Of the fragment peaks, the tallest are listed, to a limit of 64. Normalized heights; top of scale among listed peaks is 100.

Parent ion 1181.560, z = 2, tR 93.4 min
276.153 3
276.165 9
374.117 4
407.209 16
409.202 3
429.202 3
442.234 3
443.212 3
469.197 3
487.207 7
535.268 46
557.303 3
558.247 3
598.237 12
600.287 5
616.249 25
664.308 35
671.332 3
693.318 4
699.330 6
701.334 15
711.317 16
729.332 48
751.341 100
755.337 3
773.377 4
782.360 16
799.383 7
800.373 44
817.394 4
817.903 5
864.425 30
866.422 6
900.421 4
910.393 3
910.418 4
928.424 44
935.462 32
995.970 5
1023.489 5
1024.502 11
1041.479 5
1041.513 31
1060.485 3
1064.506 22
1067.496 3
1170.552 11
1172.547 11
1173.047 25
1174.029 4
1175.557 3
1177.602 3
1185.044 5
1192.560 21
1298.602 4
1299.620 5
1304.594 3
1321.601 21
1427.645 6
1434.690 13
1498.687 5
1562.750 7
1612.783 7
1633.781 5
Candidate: ELEDELAQLEQEALAEQM(+15.99)T(+27.99)K
Estimated probability: 60%
Alternatives: ELEDELAQLEQEALAEQM(+15.99)TK(+27.99) [25%]
The peaks do not settle the modification site.
Source protein: Uncharacterized protein (EDS130_LOCUS32565, A0A815GFG9)
Residues: 169-188
Measured neutral mass: 2361.105 Da
Assignments, assuming the first:
m/z 276.153: y2
m/z 429.202: DELA internal
m/z 442.234: ELAQ internal
m/z 469.197: b4-H2O
m/z 487.207: b4
m/z 598.237: b5-H2O
m/z 616.249: b5
m/z 701.334: a6
m/z 711.317: b6-H2O
m/z 729.332: b6
m/z 751.341: y6
m/z 782.360: b7-H2O
m/z 800.373: b7
m/z 817.394: y14(2+)
m/z 817.903: y14(2+) isotope
m/z 864.425: y7
m/z 910.418: b8-H2O
m/z 928.424: b8
m/z 935.462: y8
m/z 995.970: y17(2+)
m/z 1023.489: b9-H2O
m/z 1024.502: b9-NH3
m/z 1041.513: b9
m/z 1060.485: y18(2+)
m/z 1064.506: y9
m/z 1170.552: b10
m/z 1172.547: prec-H2O(2+)
m/z 1173.047: prec-NH3(2+)
m/z 1192.560: y10
m/z 1298.602: b11
m/z 1321.601: y11
m/z 1427.645: b12
m/z 1434.690: y12
m/z 1498.687: b13
m/z 1562.750: y13
m/z 1633.781: y14

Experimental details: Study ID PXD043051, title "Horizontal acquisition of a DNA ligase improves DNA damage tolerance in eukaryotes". The sample is from Adineta vaga. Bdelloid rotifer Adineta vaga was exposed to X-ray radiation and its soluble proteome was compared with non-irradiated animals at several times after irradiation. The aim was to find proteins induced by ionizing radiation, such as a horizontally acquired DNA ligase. The protein sample was treated with trypsin for digestion. Spectra were acquired on timsTOF Pro.